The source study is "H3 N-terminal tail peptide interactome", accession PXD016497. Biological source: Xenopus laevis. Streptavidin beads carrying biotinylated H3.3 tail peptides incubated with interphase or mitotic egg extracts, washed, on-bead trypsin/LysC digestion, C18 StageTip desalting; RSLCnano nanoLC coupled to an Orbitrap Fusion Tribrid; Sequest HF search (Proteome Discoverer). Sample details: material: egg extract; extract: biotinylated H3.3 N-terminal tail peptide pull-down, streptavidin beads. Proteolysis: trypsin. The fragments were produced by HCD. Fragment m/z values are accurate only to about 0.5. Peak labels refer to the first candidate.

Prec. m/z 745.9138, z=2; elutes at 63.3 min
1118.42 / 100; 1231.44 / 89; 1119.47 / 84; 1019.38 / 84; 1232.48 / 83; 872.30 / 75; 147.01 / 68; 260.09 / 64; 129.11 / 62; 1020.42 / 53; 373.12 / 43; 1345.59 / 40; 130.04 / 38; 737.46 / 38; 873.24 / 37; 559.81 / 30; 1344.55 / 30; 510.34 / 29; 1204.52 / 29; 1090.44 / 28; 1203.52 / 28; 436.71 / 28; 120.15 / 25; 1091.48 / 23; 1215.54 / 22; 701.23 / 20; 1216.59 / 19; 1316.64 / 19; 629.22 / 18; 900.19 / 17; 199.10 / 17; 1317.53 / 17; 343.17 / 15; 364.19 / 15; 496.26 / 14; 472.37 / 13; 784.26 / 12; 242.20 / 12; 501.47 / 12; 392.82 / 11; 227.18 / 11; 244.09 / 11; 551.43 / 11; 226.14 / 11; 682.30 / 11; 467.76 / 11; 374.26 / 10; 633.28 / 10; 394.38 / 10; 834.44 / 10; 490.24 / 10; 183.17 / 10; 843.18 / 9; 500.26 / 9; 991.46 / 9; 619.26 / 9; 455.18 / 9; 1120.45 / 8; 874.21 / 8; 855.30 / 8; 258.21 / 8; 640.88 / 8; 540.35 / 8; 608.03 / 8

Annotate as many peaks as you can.
129.11 a1 or y1-H2O
147.01 y1
260.09 y2
373.12 y3
374.26 y3 iso1
436.71 b7^2
455.18 y4-NH3
472.37 y4
496.26 y8^2
500.26 b4
510.34 b8^2
559.81 b9^2
619.26 y5
629.22 b5
855.30 b7-NH3
872.30 b7
873.24 b7 iso1
991.46 y8
1019.38 b8
1020.42 b8 iso1
1090.44 a9
1118.42 b9
1119.47 b9 iso1
1203.52 a10
1215.54 y10-H2O
1216.59 y10-H2O iso1
1231.44 b10
1232.48 b10 iso1
1316.64 y11-H2O or a11
1344.55 b11

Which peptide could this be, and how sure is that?
RTELENEFVLLK (very strong)